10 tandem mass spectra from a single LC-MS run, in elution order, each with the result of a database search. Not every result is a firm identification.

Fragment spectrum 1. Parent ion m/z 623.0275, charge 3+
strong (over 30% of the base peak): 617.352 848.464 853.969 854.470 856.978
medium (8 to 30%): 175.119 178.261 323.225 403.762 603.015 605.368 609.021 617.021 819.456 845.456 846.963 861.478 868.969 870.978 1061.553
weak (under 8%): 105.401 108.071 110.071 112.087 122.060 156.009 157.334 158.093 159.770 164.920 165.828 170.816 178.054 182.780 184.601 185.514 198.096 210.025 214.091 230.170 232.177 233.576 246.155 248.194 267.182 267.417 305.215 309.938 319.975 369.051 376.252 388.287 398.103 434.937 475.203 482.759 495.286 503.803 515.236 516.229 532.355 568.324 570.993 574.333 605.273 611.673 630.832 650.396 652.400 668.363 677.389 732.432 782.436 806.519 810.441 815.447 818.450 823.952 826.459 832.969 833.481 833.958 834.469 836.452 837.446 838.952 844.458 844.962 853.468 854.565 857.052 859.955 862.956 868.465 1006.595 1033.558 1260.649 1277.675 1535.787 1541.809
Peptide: [TMTpro]-ARAEEAEAQK[TMTpro]R - secure, 99%
Explained peaks:
  175.119 y1
  806.519 y4
  403.762 y4^2
  1006.595 y6
  503.803 y6^2
  568.324 y7^2
  668.363 y9^2
  376.252 b1
  532.355 b2
  732.432 b4
  861.478 b5
  1061.553 b7
  1260.649 b9
  630.832 b9^2
  158.093 y1-NH3
  495.286 y6-NH3^2
  844.458 b5-NH3
  833.481 a5
  1033.558 a7
  617.021 p-H2O^3
  617.352 p-NH3^3
  112.087 Imm-R-NH3
  305.215 cleaved tag

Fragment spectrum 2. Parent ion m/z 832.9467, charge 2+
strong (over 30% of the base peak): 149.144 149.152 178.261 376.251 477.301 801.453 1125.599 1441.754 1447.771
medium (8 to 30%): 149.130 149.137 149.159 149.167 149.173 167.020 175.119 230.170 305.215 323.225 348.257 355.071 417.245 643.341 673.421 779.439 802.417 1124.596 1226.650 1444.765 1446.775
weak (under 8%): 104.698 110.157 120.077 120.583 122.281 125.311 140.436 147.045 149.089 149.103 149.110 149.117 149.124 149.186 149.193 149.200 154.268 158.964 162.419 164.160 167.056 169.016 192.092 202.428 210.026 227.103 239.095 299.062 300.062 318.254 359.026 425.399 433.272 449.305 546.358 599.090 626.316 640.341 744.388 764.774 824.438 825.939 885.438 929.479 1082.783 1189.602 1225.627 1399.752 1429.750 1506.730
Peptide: [TMTpro]-ATPVTM[Oxidation]TPEIER - secure, 99%
Explained peaks:
  175.119 y1
  417.245 y3
  643.341 y5
  744.388 y6
  376.251 b1
  477.301 b2
  673.421 b4
  626.316 y5-NH3
  1124.596 y10-CH4SO
  348.257 a1
  449.305 a2
  546.358 a3
  824.438 p-NH3^2
  305.215 cleaved tag

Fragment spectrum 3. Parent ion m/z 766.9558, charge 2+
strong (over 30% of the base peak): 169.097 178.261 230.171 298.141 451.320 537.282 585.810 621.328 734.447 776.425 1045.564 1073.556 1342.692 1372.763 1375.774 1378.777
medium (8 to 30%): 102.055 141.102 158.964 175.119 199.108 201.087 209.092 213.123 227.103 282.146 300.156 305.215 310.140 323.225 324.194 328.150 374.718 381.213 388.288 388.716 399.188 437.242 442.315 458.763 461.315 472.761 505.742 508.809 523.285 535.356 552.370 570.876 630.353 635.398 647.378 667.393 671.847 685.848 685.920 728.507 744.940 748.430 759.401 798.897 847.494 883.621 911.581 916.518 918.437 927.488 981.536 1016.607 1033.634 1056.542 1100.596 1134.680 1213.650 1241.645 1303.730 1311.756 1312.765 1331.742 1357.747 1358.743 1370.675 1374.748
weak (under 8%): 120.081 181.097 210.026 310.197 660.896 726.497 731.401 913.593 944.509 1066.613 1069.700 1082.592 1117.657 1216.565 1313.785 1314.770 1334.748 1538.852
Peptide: [Acetyl]-AVSVTPIRDTK[TMTpro] - probable, 90%
Explained peaks:
  451.320 y1
  552.370 y2
  667.393 y3
  1033.634 y6
  1134.680 y7
  660.896 y9^2
  213.123 b2
  300.156 b3
  981.536 b9
  1082.592 b10
  1016.607 y6-NH3
  508.809 y6-NH3^2
  1117.657 y7-NH3
  282.146 b3-H2O
  381.213 b4-H2O
  305.215 cleaved tag
Probably co-isolated: [TMTpro]-RGEEPAEPAEPEPTEAWK[TMTpro]K[TMTpro]/4 at m/z 766.67, with b3 647.378, b4 776.425, y2 883.621, b6 944.509, y3 1069.700, b7 1073.556, b9 1241.645

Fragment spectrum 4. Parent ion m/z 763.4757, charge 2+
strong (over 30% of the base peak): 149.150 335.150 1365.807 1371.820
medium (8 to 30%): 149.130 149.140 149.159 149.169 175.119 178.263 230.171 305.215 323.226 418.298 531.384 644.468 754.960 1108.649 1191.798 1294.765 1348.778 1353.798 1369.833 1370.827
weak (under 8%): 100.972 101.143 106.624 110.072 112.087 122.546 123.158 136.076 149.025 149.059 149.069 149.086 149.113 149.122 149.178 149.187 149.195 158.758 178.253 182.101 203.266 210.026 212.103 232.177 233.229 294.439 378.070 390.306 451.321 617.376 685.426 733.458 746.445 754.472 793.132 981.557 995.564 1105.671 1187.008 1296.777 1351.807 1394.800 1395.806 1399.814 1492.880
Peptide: [TMTpro]-LIIK[TMTpro]DC[Carbamidomethyl]R - probable, 95%
Explained peaks:
  175.119 y1
  335.150 y2
  995.564 y5
  1108.649 y6
  418.298 b1
  531.384 b2
  644.468 b3
  1191.798 b5
  390.306 a1
  754.472 p-H2O^2
  754.960 p-NH3^2
  112.087 Imm-R-NH3
  305.215 cleaved tag

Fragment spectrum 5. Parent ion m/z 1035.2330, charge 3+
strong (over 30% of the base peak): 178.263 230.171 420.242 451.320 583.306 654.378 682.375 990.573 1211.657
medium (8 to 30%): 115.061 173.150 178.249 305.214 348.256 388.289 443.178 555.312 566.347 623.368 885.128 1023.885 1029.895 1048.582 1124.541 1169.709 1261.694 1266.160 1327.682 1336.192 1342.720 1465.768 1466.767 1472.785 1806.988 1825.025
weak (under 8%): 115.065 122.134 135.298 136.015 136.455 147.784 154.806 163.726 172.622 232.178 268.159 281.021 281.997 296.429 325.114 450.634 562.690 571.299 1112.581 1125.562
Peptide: [TMTpro]-DYVPTEDSPRLEVENK[TMTpro]GDK[TMTpro] - probable, 90%
Explained peaks:
  451.320 y1
  566.347 y2
  623.368 y3
  1169.709 y5
  990.573 y12^2
  1211.657 y16^2
  1342.720 y18^2
  420.242 b1
  583.306 b2
  682.375 b3
  1124.541 b7
  555.312 a2
  654.378 a3
  443.178 internal PTED
  305.214 cleaved tag

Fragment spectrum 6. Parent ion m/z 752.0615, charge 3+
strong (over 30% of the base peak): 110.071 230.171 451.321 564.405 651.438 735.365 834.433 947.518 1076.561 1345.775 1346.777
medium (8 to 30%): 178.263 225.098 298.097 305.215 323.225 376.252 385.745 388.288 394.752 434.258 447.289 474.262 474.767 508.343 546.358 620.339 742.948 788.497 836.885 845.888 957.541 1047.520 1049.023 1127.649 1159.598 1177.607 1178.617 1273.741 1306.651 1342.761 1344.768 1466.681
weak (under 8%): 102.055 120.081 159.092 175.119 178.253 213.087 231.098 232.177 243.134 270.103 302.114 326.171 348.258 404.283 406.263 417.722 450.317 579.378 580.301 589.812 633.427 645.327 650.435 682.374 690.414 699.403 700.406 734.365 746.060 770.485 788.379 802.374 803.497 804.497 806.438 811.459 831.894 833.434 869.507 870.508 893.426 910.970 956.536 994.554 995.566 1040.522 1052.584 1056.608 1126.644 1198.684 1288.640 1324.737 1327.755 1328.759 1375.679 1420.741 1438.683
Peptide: [TMTpro]-EWDVLETEC[Carbamidomethyl]HSLK[TMTpro] - secure, 99%
Explained peaks:
  451.321 y1
  564.405 y2
  651.438 y3
  788.497 y4
  394.752 y4^2
  474.767 y5^2
  1178.617 y7
  589.812 y7^2
  1420.741 y9
  910.970 y12^2
  434.258 b1
  620.339 b2
  735.365 b3
  834.433 b4
  947.518 b5
  1076.561 b6
  1177.607 b7
  1306.651 b8
  1466.681 b9
  802.374 b10^2
  845.888 b11^2
  633.427 y3-H2O
  770.485 y4-H2O
  385.745 y4-H2O^2
  645.327 y8-H2O^2
  1159.598 b7-H2O
  1288.640 b8-H2O
  836.885 b11-H2O^2
  893.426 b12-H2O^2
  406.263 a1
  806.438 a4
  1438.683 a9
  746.060 p-H2O^3
  213.087 internal ET-H2O
  225.098 internal HS
  231.098 internal ET
  243.134 internal LE
  270.103 internal C[Carbamidomethyl]H-CO
  298.097 internal C[Carbamidomethyl]H
  302.114 internal WD
  102.055 Imm-E
  110.071 Imm-H
  159.092 Imm-W
  305.215 cleaved tag

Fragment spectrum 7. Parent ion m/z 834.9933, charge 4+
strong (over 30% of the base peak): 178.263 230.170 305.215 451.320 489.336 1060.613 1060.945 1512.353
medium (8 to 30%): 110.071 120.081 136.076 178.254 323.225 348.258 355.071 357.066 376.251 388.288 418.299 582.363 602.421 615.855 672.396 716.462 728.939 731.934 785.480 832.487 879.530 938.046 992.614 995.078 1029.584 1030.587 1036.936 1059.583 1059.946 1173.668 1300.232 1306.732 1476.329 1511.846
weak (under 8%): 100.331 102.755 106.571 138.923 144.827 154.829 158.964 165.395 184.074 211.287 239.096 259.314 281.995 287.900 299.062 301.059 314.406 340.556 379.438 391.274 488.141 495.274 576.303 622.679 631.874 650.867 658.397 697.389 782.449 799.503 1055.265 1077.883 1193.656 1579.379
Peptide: [TMTpro]-AILNYIATK[TMTpro]YDLYGK[TMTpro]DMK[TMTpro] - secure, 99%
Explained peaks:
  451.320 y1
  582.363 y2
  697.389 y3
  731.934 y7^2
  782.449 y12^3
  376.251 b1
  489.336 b2
  602.421 b3
  716.462 b4
  879.530 b5
  992.614 b6
  938.046 b11^2
  348.258 a1
  136.076 Imm-Y
  305.215 cleaved tag

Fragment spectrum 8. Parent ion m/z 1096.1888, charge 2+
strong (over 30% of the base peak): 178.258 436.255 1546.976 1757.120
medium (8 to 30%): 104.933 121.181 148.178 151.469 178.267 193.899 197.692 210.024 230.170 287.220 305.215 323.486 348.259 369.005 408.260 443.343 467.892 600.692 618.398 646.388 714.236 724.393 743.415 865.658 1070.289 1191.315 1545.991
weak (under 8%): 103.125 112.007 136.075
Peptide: [TMTpro]-MPIPVIQAFGILK[TMTpro]R - uncertain, 60%
Explained peaks:
  1545.991 y11
  436.255 b1
  646.388 b3
  408.260 a1
  618.398 a3
  305.215 cleaved tag

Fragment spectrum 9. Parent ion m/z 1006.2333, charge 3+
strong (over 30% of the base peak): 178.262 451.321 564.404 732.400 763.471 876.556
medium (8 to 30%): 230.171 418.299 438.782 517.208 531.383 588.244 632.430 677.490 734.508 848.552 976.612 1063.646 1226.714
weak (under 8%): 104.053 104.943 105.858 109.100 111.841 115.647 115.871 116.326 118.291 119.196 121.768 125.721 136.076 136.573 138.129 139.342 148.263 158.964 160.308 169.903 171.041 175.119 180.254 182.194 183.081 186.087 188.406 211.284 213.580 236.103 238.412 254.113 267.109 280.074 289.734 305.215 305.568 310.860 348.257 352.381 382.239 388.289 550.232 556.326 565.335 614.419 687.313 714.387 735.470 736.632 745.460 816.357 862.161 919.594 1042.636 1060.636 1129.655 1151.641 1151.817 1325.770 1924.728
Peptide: [TMTpro]-IITMLPSSMNAVEVYSGANGILK[TMTpro] - secure, 99%
Explained peaks:
  451.321 y1
  564.404 y2
  677.490 y3
  734.508 y4
  848.552 y5
  919.594 y6
  976.612 y7
  1063.646 y8
  1226.714 y9
  1325.770 y10
  418.299 b1
  531.383 b2
  632.430 b3
  763.471 b4
  876.556 b5
  1060.636 b7
  614.419 b3-H2O
  745.460 b4-H2O
  1042.636 b7-H2O
  1129.655 b8-H2O
  186.087 internal NA
  517.208 internal PSSMN
  588.244 internal PSSMNA
  104.053 Imm-M
  136.076 Imm-Y
  305.215 cleaved tag

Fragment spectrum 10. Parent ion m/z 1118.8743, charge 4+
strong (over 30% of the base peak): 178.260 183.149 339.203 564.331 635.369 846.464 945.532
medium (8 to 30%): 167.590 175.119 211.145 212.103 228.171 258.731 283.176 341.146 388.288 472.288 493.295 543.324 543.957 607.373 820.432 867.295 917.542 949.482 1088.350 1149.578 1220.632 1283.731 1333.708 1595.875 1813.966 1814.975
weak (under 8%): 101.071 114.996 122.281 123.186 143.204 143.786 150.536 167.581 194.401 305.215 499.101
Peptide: [TMTpro]-TSAAPGGVPLQPQDLEFTK[TMTpro]LPNGLVIASLENYAPLSR - probable, 90%
Explained peaks:
  175.119 y1
  472.288 y4
  543.324 y5
  820.432 y7
  949.482 y8
  1149.578 y10
  1220.632 y11
  1333.708 y12
  1813.966 y17
  493.295 b2
  564.331 b3
  635.369 b4
  846.464 b7
  945.532 b8
  1283.731 b11
  607.373 a4
  917.542 a8
  183.149 internal PL-CO
  211.145 internal PL
  212.103 internal PN
  339.203 internal PLQ
  341.146 internal PQD
  101.071 Imm-Q
  305.215 cleaved tag
  1814.975 y17 13C

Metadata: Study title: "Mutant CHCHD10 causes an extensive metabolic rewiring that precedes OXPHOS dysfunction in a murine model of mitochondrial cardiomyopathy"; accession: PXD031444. Sample organism: Mus musculus. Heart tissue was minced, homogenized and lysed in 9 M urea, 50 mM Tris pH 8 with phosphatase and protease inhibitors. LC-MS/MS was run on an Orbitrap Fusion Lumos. Proteins were subjected to digestion with trypsin. The instrument in this experiment was Orbitrap Fusion Lumos; ions were fragmented by HCD.